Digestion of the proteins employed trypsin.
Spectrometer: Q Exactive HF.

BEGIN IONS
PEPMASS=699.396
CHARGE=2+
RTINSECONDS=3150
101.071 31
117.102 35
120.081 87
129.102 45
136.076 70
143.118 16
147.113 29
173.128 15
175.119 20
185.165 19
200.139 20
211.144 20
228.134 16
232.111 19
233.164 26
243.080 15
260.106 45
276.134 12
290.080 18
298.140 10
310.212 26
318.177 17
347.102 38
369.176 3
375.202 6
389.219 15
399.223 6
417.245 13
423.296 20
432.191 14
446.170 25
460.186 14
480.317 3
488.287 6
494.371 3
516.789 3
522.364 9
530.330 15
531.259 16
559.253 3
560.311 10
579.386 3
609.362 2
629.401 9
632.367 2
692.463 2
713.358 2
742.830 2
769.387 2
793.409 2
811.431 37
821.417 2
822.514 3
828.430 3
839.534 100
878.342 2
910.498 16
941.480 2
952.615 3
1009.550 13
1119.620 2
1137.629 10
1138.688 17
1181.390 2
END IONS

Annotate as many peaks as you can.
y1: 147.113
y3: 318.177
y4: 417.245
y5: 530.330
y6: 629.401
y8: 839.534
y9: 952.615
b4: 446.170
b5: 559.253
b7: 769.387
b11: 1137.629
y1-H2O: 129.102
y8-NH3: 822.514
b11-H2O: 1119.620
a5: 531.259
PIV internal: 310.212
CEN internal: 347.102
IPIV internal: 423.296
CENI internal: 460.186
PIVLV internal: 522.364
PIVLVG internal: 579.386

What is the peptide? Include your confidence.
VCENIPIVLVGNK
Assignment confidence: 99%
Other candidates: none in contention